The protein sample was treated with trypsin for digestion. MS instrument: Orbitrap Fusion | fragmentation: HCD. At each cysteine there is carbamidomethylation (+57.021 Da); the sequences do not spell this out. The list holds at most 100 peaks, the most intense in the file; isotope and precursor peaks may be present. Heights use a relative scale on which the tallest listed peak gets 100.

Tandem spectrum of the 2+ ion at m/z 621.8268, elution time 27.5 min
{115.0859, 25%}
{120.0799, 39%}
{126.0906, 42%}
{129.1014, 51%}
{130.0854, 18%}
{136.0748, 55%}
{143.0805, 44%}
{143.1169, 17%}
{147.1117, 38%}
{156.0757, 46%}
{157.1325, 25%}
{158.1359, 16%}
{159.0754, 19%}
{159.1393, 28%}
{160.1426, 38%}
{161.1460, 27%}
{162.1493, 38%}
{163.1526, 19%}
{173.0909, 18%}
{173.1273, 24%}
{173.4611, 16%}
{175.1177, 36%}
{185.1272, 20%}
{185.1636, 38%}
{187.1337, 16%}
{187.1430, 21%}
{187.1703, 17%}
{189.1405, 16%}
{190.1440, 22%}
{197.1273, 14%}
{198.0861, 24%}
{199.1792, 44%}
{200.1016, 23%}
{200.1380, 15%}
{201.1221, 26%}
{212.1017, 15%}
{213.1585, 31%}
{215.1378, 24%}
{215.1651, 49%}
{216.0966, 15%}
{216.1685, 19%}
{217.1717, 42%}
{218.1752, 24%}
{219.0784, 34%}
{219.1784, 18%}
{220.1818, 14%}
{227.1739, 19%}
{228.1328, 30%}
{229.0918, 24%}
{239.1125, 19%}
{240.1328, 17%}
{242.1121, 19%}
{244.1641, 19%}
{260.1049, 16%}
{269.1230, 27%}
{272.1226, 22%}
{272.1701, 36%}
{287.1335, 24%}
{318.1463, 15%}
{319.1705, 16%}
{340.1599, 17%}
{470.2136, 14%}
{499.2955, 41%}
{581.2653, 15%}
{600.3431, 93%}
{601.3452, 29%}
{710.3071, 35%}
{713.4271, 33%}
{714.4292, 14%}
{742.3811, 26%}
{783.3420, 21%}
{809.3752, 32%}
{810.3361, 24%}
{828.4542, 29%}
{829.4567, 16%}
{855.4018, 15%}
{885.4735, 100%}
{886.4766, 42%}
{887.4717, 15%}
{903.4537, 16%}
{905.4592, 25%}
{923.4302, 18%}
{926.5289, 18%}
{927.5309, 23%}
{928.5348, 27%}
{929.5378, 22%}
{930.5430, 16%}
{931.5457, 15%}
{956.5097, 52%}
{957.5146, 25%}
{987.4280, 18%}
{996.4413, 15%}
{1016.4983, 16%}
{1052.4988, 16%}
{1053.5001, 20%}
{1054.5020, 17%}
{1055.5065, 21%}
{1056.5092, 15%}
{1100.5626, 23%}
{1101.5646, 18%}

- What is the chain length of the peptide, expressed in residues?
  Peptide length = 14 residues.

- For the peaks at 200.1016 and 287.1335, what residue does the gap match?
  gap=87.0319; residue=serine (S); residue mass=87.0320

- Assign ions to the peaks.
  175.12: y1 +R | 272.17: y2 +P | 499.30: y5 +GGL | 600.34: y6 +T | 713.43: y7 +I | 828.45: y8 +D | 885.47: y9 +G | 956.51: y10 +A | 1100.56: y12 +GS | 143.08: b2 +AA | 200.10: b3 +G | 287.13: b4 +S | 269.12: b4-H2O | 340.16: b5-H2O | 115.09: a2 | 198.09: internal-AGS-H2O | 216.10: internal-AGS | 228.13: internal-GGL | 601.35: y6+i | 714.43: y7+i | 829.46: y8+i | 886.48: y9+i | 957.51: y10+i | 1101.56: y12+i

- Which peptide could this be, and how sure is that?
  AAGSAGDITGGLPR (99%)

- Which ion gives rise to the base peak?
  The peak at m/z 885.4735 is the ion y9, which here means the last 9 residues (GDITGGLPR), charge 1+.

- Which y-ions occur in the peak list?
  y1, y2, y5, y6, y7, y8, y9, y10 and y12.

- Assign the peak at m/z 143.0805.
  m/z 143.0805 is due to b2, that is, the first 2 residues (AA), charge 1+.